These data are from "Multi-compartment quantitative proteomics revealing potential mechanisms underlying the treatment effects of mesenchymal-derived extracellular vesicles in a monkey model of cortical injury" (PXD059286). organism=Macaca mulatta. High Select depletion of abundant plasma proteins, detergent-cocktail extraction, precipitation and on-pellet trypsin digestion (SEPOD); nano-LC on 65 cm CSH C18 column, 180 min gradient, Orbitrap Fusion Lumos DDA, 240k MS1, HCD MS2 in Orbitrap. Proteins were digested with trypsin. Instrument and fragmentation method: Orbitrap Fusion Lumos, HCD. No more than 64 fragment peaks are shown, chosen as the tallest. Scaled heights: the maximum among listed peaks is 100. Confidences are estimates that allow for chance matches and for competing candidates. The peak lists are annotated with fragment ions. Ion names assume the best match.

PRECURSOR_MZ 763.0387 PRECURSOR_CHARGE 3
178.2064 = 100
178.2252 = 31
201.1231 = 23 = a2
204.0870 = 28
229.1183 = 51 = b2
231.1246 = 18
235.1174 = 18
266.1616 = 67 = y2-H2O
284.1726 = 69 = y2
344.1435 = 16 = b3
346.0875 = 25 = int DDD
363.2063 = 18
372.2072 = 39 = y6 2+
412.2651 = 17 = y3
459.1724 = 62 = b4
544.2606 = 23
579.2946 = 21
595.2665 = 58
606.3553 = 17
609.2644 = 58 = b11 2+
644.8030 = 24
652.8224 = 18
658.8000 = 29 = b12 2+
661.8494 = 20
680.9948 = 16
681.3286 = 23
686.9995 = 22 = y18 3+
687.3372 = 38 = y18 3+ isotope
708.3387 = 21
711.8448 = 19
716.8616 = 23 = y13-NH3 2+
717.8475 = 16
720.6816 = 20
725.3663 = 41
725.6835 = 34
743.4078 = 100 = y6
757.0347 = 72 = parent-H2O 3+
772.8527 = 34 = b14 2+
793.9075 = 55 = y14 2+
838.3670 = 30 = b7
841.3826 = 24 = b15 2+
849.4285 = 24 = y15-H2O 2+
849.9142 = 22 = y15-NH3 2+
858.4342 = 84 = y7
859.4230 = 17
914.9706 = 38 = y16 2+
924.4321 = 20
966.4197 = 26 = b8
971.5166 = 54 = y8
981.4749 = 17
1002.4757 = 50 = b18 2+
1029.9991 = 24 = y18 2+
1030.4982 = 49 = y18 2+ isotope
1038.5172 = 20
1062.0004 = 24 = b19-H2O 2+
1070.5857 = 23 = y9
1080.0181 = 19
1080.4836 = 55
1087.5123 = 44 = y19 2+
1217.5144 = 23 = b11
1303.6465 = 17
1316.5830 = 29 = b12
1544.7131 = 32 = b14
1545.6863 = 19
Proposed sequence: LDDDLEHQGGHVLDHGHKHK - 99%
Monoisotopic mass: 2286.0890 Da
Mass error: +2.3 ppm
Bond coverage: 14 of 19
Source protein: Cystatin kininogen-type domain-containing protein (KNG1, G7MK69)
Protein positions: 479-498
Taxon: Macaca mulatta
Measured neutral mass: 2286.094 Da
Order not fixed by the main ion series: L5-E6, G9-H11, G16-H17, H19-K20